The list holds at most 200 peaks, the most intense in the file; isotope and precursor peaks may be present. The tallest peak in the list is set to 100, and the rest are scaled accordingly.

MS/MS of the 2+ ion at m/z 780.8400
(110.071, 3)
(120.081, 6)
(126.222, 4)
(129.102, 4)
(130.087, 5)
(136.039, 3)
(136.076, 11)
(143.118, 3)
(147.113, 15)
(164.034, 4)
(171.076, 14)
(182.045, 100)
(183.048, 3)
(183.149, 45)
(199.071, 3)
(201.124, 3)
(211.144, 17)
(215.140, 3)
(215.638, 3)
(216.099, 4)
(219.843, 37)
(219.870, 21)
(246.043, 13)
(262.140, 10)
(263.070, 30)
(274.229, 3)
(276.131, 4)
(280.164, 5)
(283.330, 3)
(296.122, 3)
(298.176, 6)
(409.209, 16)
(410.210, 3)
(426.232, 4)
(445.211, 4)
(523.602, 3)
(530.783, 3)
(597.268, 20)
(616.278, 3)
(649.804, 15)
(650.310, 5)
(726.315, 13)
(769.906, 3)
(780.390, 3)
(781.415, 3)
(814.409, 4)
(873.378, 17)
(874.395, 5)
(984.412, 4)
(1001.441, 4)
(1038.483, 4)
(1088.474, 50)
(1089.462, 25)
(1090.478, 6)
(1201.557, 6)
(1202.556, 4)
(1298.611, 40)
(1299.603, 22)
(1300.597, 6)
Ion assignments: y1+ (147.11); y2+ (262.14); y3+ (409.21); y5+ (597.27); y6+ (726.32); y7+ (873.38); y8+ (1001.44); y9+ (1088.47); y10+ (1201.56); y11+ (1298.61); y11++ (649.80); b2+ (263.07); y1-H2O+ (129.10); y1-NH3+ (130.09); y8-NH3+ (984.41); b2-CH4SO+ (199.07); b3-CH4SO+ (296.12); int(PLS-H2O) (280.16); int(PLS) (298.18); int(PLSQ) (426.23); int(M(ox)PLS) (445.21); F immonium (120.08); y3+ M+1 (410.21); y11++ M+1 (650.31); y10+ M+1 (1202.56)
Call: DM(ox)PLSQFEGMFDK [99%]
Mods: oxidation on M2
Monoisotopic mass: 1559.6636 Da
Precursor error: +1.2 ppm
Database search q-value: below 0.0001

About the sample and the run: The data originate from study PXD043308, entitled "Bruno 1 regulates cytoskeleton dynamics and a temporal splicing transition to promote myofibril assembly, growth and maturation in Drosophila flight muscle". Species: Drosophila melanogaster. Recorded for this sample: material: flight muscle. Digest: trypsin. Which instrument and fragmentation? Q Exactive HF and HCD.